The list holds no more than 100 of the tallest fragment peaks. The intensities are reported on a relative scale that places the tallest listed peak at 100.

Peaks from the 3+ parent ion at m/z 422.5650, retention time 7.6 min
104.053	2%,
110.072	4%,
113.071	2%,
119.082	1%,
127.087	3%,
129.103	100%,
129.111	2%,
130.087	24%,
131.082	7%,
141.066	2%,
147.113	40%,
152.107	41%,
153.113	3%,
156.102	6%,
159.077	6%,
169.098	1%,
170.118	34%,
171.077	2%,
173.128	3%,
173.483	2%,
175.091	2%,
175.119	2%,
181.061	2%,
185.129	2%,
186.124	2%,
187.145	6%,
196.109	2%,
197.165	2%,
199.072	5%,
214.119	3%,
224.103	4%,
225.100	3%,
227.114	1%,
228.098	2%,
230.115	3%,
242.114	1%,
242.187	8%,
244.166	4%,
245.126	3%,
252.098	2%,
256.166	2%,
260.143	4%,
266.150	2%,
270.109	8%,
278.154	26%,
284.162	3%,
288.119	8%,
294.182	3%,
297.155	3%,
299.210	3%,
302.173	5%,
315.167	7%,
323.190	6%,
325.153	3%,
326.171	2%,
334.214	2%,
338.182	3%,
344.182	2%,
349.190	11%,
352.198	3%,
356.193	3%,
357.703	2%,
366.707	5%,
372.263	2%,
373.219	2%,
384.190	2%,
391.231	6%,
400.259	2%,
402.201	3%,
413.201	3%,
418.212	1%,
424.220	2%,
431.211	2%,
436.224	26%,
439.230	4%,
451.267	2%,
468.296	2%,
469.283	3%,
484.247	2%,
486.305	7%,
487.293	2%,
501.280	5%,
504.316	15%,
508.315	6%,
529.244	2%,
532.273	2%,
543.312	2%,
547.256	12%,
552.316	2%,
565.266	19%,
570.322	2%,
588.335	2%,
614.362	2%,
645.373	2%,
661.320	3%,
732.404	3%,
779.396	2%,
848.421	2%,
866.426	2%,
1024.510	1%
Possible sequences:
1) LKGTSK[hydroxyisobutyryl]ESAMK - 0.90
PTMs: hydroxyisobutyrylation on K6
Calculated monoisotopic mass: 1264.6697 Da
Error: +2.7 ppm
Explained intensity: 51%
Source protein: Acyl-CoA-binding protein (Dbi, P31786)
Protein positions: 62-72
Protein's organism: Mus musculus
Stretches of unproven order: L1-K2
Peak annotations: {"y1": 147.113, "y2": 278.154, "y3": 349.190, "y4": 436.224, "y5": 565.266, "y6": 779.396, "y7": 866.426, "y8 2+": 484.247, "y9": 1024.510, "b2": 242.187, "b3": 299.210, "b4": 400.259, "b5": 487.293, "y1-H2O": 129.103, "y1-NH3": 130.087, "y2-H2O": 260.143, "y4-H2O": 418.212, "y5-H2O": 547.256, "y7-H2O": 848.421, "b5-H2O": 469.283, "a4": 372.263, "internal ESA-H2O": 270.109, "internal ESA": 288.119, "M immonium": 104.053}

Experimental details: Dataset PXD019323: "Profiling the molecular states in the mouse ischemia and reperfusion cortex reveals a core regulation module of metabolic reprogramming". Sample source (organism): Mus musculus. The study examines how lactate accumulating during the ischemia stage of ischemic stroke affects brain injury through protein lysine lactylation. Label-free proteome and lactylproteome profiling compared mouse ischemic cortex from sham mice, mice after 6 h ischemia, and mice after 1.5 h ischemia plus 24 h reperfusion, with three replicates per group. Protein cleavage by trypsin. The peptide ions were fragmented by HCD; the mass spectrometer was Q Exactive Plus.